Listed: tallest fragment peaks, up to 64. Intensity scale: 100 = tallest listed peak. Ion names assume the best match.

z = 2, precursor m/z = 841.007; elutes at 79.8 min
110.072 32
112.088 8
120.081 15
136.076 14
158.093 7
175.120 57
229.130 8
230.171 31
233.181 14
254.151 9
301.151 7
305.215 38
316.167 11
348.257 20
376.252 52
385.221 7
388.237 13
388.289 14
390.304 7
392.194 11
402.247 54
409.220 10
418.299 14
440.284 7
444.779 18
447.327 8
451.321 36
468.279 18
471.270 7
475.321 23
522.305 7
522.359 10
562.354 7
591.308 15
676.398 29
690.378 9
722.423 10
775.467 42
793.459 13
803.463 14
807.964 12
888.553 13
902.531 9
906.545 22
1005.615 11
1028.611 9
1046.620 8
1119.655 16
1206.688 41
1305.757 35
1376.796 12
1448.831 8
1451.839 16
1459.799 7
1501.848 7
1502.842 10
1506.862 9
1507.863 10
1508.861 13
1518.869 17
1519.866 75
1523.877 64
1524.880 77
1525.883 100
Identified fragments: 175.120 = y1 | 409.220 = y3 | 522.305 = y4 | 722.423 = y6 | 793.459 = y7 | 906.545 = y8 | 1005.615 = y9 | 1119.655 = y10 | 1206.688 = y11 | 1305.757 = y12 | 376.252 = b1 | 475.321 = b2 | 562.354 = b3 | 676.398 = b4 | 775.467 = b5 | 888.553 = b6 | 1046.620 = b8 | 158.093 = y1-NH3 | 229.130 = y2-NH3 | 392.194 = y3-NH3 | 1028.611 = b8-H2O | 348.257 = a1 | 447.327 = a2 | 301.151 = internal VSN | 112.088 = imm. R-NH3 | 136.076 = imm. Y | 305.215 = tag ion
Putative peptide: (+304.21)-AVSNVIASLIYAR
Match probability: 99%
Other possibilities: none found
Matched intensity: 40%
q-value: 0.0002
Protein match: Cytochrome P450 2D26 (Cyp2d26, Q8CIM7)
Protein's organism: Mus musculus

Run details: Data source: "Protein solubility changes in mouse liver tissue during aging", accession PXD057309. The sample was prepared from Mus musculus. Recorded for this sample: run type: fraction series; material: liver; fraction: 22. The protein sample was treated with trypsin for digestion. Instrument used: Orbitrap Exploris 480. Fragmentation used: HCD.